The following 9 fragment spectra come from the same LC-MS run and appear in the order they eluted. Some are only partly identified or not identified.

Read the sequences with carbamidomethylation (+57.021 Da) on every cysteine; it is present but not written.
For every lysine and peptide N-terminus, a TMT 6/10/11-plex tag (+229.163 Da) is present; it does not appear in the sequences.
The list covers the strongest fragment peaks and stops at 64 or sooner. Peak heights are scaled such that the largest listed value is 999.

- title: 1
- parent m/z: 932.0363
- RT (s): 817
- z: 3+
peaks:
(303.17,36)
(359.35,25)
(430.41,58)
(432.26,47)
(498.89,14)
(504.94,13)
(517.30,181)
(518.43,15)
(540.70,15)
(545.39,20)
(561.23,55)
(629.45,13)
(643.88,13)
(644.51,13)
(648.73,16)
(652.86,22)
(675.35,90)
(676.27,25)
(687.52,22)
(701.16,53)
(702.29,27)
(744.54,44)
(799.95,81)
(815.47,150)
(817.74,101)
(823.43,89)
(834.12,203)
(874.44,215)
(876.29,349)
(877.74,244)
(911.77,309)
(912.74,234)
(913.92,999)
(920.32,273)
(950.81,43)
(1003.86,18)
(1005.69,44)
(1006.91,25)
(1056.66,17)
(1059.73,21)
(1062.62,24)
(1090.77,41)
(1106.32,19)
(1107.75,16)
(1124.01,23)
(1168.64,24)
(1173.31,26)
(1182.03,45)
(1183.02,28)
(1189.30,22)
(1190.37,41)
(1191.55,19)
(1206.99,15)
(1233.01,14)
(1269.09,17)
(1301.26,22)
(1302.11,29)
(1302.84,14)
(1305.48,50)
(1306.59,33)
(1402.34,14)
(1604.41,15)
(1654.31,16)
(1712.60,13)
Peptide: EASPSNSCQDS[+79.9663]TDTESNNEEQR [60%]; EASPSNSCQDST[+79.9663]DTESNNEEQR [20%]; EASPSNSCQDSTDT[+79.9663]ESNNEEQR [15%]
Same sequence; the site is what is uncertain.
Source protein: DNA-binding protein Ikaros (IKZF1, Q13422)
Residues: 387-408
Explained peaks (first sequence): 303.17 [y2], 359.35 [b1], 430.41 [b2], 432.26 [y3], 517.30 [b3], 518.43 [b3 isotope], 561.23 [y4], 652.86 [y11-H2O++], 675.35 [y5], 676.27 [y5 isotope], 815.47 [b6], 817.74 [y14-H3PO4++], 874.44 [a7], 876.29 [y7], 950.81 [b15-H2O++], 1005.69 [y8], 1062.62 [b8], 1182.03 [b19++], 1190.37 [b9], 1191.55 [b9 isotope], 1305.48 [b10], 1306.59 [b10 isotope]

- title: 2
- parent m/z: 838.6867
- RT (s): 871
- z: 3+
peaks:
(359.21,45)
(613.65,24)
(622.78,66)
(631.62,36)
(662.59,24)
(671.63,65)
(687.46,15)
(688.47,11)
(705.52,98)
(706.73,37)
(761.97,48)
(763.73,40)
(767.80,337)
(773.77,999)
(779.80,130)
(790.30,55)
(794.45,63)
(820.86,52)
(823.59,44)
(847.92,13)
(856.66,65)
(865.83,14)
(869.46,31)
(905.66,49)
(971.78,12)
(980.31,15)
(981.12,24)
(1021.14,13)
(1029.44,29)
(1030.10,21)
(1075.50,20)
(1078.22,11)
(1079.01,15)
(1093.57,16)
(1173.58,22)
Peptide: NS[+79.9663]SRDSGRGDSVS[+79.9663]DSGSDALR [20%]; NSS[+79.9663]RDSGRGDSVS[+79.9663]DSGSDALR [20%]; NS[+79.9663]SRDSGRGDS[+79.9663]VSDSGSDALR [10%]; NSS[+79.9663]RDSGRGDS[+79.9663]VSDSGSDALR [10%]
Same sequence; the site is what is uncertain.
Explained peaks (first sequence): 359.21 [y3], 622.78 [b10-H3PO4++], 671.63 [b10++], 705.52 [y7], 779.80 [y15++], 823.59 [y16++], 856.66 [b14-H3PO4++], 869.46 [b5], 905.66 [b14++], 1029.44 [b18-H3PO4++], 1075.50 [y11-H3PO4], 1173.58 [y11]

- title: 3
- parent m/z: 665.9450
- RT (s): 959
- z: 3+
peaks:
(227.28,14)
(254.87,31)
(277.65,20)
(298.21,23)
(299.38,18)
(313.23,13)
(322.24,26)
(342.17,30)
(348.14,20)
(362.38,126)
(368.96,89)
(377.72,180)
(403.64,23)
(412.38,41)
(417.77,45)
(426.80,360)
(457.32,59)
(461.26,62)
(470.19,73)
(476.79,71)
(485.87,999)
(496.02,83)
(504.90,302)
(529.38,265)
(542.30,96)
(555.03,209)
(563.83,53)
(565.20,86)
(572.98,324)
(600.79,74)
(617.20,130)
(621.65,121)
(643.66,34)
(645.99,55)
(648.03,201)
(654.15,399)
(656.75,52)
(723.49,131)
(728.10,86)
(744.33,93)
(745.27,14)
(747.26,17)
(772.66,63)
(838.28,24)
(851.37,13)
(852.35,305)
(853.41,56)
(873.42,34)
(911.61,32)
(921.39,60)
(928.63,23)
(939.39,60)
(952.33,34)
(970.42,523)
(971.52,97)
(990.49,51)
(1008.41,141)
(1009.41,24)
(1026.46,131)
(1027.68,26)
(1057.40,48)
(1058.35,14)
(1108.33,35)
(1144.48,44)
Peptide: ASS[+79.9663]PAESSPEDSGYM[+15.9949]R [75%]; AS[+79.9663]SPAESSPEDSGYM[+15.9949]R [20%]
Same sequence; the site is what is uncertain.
Source protein: Insulin receptor substrate 2 (IRS2, Q9Y4H2)
Residues: 729-744
Explained peaks (first sequence): 322.24 [y2], 362.38 [b5++], 377.72 [b6-H3PO4++], 426.80 [b6++], 457.32 [b3-H3PO4], 476.79 [y8-H2O++], 485.87 [y8++], 504.90 [b8-H2O++], 529.38 [y9++], 542.30 [y4], 563.83 [y10-H2O++], 572.98 [y10++], 723.49 [b5], 728.10 [b12++], 744.33 [y6], 745.27 [y6 isotope], 852.35 [b6], 853.41 [b6 isotope], 873.42 [y7], 921.39 [b7-H2O], 928.63 [b8-H3PO4], 939.39 [b7], 970.42 [y8], 971.52 [y8 isotope], 1008.41 [b8-H2O], 1009.41 [b8-H2O isotope], 1026.46 [b8], 1057.40 [y9], 1058.35 [y9 isotope], 1144.48 [y10]

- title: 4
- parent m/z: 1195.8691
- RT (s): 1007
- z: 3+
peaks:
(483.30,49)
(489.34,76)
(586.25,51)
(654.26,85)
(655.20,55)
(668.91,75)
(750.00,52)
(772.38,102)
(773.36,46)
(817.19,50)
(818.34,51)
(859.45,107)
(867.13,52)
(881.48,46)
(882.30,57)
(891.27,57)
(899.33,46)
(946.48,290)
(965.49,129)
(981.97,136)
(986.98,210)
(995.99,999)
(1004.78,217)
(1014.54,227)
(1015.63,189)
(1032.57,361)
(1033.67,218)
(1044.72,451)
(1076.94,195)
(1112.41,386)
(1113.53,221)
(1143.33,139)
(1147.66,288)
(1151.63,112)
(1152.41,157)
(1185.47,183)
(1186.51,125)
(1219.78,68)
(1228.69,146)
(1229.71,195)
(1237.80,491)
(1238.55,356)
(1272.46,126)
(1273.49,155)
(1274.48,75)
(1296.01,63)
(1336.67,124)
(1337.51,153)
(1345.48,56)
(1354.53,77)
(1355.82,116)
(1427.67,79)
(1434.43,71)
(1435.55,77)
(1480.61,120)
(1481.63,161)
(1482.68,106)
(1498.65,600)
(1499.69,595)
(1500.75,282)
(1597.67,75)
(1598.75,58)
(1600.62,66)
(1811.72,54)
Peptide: RSS[+79.9663]EEVDGQHPAQEEVPESPQTSGPEAENR [45%]; RS[+79.9663]SEEVDGQHPAQEEVPESPQTSGPEAENR [45%]
Same sequence; the site is what is uncertain.
Source protein: CapZ-interacting protein (RCSD1, Q6JBY9)
Residues: 266-295
Explained peaks (first sequence): 489.34 [y4], 668.91 [b10-H3PO4++], 750.00 [y14++], 772.38 [y7], 773.36 [y7 isotope], 817.19 [b13-H3PO4++], 859.45 [y8], 899.33 [b6-H3PO4], 1014.54 [b7-H3PO4], 1044.72 [b16++], 1076.94 [y20++], 1112.41 [b7], 1113.53 [b7 isotope], 1152.41 [b8-NH3 or b19-H3PO4++], 1185.47 [y11], 1186.51 [y11 isotope], 1228.69 [y23-H2O++], 1237.80 [y23++], 1272.46 [y12], 1336.67 [b10-H3PO4], 1434.43 [b10], 1435.55 [b25-H3PO4++], 1480.61 [y14-H2O], 1481.63 [y14-NH3], 1482.68 [y14-NH3 isotope], 1498.65 [y14], 1499.69 [y14 isotope], 1597.67 [y15], 1598.75 [y15 isotope]

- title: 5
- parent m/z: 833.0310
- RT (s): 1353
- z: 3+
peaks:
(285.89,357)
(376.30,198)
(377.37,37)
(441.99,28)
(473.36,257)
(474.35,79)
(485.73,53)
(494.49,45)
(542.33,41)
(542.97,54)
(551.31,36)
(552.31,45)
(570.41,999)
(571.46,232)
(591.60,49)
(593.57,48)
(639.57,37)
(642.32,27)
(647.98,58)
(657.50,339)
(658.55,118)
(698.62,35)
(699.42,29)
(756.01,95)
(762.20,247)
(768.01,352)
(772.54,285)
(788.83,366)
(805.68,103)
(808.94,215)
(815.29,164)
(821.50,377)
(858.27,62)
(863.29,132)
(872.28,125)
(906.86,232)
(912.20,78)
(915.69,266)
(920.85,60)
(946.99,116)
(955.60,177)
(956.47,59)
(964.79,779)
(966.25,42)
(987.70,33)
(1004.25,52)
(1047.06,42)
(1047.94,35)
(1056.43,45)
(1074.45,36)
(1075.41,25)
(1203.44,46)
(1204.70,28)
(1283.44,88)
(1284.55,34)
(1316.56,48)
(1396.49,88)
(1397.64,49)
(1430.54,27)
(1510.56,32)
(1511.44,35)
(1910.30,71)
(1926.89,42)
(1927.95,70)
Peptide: SASS[+79.9663]DTS[+79.9663]EELNSQDSPPK [20%]; SAS[+79.9663]SDTS[+79.9663]EELNSQDSPPK [20%]; S[+79.9663]ASSDTS[+79.9663]EELNSQDSPPK [10%]; SASS[+79.9663]DTSEELNS[+79.9663]QDSPPK [10%]
Same sequence; the site is what is uncertain.
Explained peaks (first sequence): 285.89 [y3++], 376.30 [y1], 377.37 [y1 isotope], 473.36 [y2], 474.35 [y2 isotope], 494.49 [y7++], 551.31 [y8++], 552.31 [y3-H2O], 570.41 [y3], 571.46 [y3 isotope], 642.32 [b4], 657.50 [y4], 658.55 [y4 isotope], 756.01 [b11++], 772.54 [y5], 858.27 [b6], 863.29 [b13++], 872.28 [b14-H3PO4++], 915.69 [b15-H3PO4++], 920.85 [b14++], 955.60 [b15-H2O++], 964.79 [b15++], 987.70 [y7], 1056.43 [b8-H3PO4], 1283.44 [b9], 1284.55 [b9 isotope], 1396.49 [b10], 1397.64 [b10 isotope], 1510.56 [b11], 1511.44 [b11 isotope], 1926.89 [b16-H3PO4]

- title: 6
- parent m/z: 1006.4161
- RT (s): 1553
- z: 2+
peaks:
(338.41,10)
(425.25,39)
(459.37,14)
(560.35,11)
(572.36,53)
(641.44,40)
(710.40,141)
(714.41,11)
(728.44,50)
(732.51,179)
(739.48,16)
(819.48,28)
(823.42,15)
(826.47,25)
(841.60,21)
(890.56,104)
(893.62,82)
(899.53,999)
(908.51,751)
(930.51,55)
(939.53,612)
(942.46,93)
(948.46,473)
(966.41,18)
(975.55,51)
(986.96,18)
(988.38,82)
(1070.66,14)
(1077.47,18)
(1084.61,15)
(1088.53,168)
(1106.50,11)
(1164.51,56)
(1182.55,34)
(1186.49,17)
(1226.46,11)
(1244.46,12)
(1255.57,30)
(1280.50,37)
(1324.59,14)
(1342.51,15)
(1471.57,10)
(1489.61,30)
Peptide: TQTGDSSS[+79.9663]ISS[+79.9663]FSYR [45%]; TQTGDSSS[+79.9663]IS[+79.9663]SFSYR [25%]; TQTGDSS[+79.9663]SISS[+79.9663]FSYR [15%]; TQTGDSS[+79.9663]SIS[+79.9663]SFSYR [10%]
Same sequence; the site is what is uncertain.
Source protein: GRIP1-associated protein 1 (GRIPAP1, Q4V328)
Residues: 659-673
Explained peaks (first sequence): 425.25 [y3], 459.37 [b2], 560.35 [b3], 572.36 [y4], 641.44 [y5-H3PO4], 714.41 [b5-H2O], 728.44 [y6-H3PO4], 732.51 [b5], 819.48 [b6], 826.47 [y6], 939.53 [y7], 975.55 [b8-H3PO4], 1088.53 [b9-H3PO4 or y8-H2O], 1182.55 [y10-H3PO4], 1255.57 [b10-H2O], 1280.50 [y10], 1489.61 [b12-H3PO4]

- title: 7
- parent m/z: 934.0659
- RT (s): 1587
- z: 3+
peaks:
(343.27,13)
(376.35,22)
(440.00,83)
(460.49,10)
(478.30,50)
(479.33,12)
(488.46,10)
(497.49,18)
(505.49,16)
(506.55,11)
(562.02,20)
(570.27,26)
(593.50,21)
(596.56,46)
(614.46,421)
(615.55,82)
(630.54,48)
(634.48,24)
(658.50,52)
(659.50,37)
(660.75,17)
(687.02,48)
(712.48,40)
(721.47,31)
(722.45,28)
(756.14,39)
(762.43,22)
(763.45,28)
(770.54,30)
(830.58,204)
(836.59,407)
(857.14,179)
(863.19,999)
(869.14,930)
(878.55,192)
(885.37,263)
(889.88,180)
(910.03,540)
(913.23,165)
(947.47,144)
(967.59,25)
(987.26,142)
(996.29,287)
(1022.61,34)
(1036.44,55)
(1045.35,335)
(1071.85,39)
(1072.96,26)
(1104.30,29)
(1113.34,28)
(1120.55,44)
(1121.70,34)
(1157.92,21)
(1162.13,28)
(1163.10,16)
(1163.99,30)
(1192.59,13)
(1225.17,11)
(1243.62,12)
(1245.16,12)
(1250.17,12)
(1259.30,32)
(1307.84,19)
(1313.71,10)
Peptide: not identified

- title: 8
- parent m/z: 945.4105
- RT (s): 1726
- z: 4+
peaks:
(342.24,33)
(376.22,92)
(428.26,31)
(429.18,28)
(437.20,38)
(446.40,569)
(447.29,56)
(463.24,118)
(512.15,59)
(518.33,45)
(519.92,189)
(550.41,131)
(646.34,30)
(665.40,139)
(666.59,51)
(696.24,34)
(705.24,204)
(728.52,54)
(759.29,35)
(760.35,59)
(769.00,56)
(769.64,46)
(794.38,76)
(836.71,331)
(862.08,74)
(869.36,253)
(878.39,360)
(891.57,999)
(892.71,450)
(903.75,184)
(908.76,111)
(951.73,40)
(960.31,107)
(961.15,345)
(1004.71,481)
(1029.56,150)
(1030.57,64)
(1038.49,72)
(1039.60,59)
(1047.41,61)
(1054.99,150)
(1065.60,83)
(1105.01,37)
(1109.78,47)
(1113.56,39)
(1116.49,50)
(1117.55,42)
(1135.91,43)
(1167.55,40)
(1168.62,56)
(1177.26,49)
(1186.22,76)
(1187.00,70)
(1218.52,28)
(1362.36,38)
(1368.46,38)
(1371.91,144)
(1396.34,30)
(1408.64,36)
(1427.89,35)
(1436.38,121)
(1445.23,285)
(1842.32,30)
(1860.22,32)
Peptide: T[+79.9663]DSFSSMTSDSDTTSPTGQQPSDAFPEDSSK [55%]; TDS[+79.9663]FSSMTSDSDTTSPTGQQPSDAFPEDSSK [25%]; TDSFS[+79.9663]SMTSDSDTTSPTGQQPSDAFPEDSSK [10%]
Same sequence; the site is what is uncertain.
Source protein: Rho GTPase-activating protein 25 (ARHGAP25, P42331)
Residues: 393-423
Explained peaks (first sequence): 376.22 [y1], 428.26 [b2-H3PO4], 446.40 [y6++ or y2-NH3], 463.24 [y2], 519.92 [y7++], 550.41 [y3], 665.40 [y4], 666.59 [y4 isotope], 705.24 [y11++], 760.35 [b4], 769.00 [y12++], 794.38 [y5], 836.71 [b13++ or b6-H3PO4], 891.57 [y6], 892.71 [y6 isotope], 960.31 [y16++], 1029.56 [b17++], 1038.49 [y7], 1039.60 [y7 isotope], 1047.41 [b7-H2O], 1054.99 [y18++], 1065.60 [b7], 1105.01 [y19++], 1109.78 [y8], 1368.46 [b10], 1408.64 [y11]

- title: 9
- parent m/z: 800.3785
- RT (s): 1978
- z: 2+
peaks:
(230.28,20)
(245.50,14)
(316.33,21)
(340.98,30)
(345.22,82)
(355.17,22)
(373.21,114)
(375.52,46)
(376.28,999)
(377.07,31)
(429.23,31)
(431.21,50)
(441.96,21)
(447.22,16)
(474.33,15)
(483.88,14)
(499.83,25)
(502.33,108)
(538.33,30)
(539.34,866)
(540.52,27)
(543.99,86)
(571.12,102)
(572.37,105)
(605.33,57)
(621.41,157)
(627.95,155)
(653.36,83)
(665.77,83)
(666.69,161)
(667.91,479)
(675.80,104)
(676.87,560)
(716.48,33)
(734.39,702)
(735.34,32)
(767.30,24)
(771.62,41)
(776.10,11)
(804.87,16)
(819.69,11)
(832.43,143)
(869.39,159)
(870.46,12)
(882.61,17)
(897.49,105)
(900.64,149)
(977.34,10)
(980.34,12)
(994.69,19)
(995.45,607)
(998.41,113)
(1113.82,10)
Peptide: M[+15.9949]DEIS[+79.9663]DHAK [50%]
Explained peaks: 376.28 [y1], 429.23 [y2-H2O], 621.41 [b3], 716.48 [b4-H2O], 734.39 [b4], 735.34 [b4 isotope], 998.41 [b6-H2O]

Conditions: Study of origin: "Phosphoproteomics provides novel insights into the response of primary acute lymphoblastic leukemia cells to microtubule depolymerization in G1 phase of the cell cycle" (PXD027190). The material is from Homo sapiens. Experimental condition: strain: ALL-5 primary acute lymphoblastic leukemia cells; material: cells (G1 phase, elutriated); health: acute lymphoblastic leukemia; medium: Iscove's Modified Dulbecco's Medium with supplements; extract: phosphopeptide enriched (TiO2 and Fe-NTA). The peptides come from proteins digested with trypsin. Measurements were performed with Orbitrap Fusion Lumos as the instrument. Fragment m/z values are accurate only to about 0.5.